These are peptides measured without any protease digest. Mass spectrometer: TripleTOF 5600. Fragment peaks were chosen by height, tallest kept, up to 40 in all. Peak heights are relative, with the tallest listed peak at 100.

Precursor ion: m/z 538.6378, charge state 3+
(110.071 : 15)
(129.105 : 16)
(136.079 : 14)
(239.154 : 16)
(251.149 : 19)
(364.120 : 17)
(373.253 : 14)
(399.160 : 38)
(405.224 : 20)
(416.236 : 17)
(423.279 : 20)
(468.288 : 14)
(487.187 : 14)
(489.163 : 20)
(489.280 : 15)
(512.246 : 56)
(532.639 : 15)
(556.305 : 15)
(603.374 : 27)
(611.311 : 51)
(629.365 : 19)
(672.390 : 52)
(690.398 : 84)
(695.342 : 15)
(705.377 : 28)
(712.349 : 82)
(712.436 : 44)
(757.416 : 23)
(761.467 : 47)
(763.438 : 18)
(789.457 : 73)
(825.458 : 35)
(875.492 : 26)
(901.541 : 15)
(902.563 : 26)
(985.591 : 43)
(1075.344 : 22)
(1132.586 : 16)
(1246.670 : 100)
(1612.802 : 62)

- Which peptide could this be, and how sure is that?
  TFRVVSVLTVLHQD (confidence 99%)

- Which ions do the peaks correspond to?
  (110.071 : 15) [immonium H]
(129.105 : 16) [none]
(136.079 : 14) [none]
(239.154 : 16) [none]
(251.149 : 19) [int(LH)]
(364.120 : 17) [none]
(373.253 : 14) [none]
(399.160 : 38) [y(3)]
(405.224 : 20) [b(3)]
(416.236 : 17) [none]
(423.279 : 20) [none]
(468.288 : 14) [none]
(487.187 : 14) [none]
(489.163 : 20) [none]
(489.280 : 15) [none]
(512.246 : 56) [y(4)]
(532.639 : 15) [prec-H2O(3+)]
(556.305 : 15) [none]
(603.374 : 27) [b(5)]
(611.311 : 51) [y(5)]
(629.365 : 19) [none]
(672.390 : 52) [b(6)-H2O]
(690.398 : 84) [b(6)]
(695.342 : 15) [y(6)-NH3]
(705.377 : 28) [none]
(712.349 : 82) [y(6)]
(712.436 : 44) [none]
(757.416 : 23) [none]
(761.467 : 47) [a(7)]
(763.438 : 18) [none]
(789.457 : 73) [b(7)]
(825.458 : 35) [y(7)]
(875.492 : 26) [none]
(901.541 : 15) [none]
(902.563 : 26) [b(8)]
(985.591 : 43) [b(9)-H2O]
(1075.344 : 22) [none]
(1132.586 : 16) [none]
(1246.670 : 100) [none]
(1612.802 : 62) [none]

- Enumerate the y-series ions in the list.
  y3, y4, y5, y6 and y7.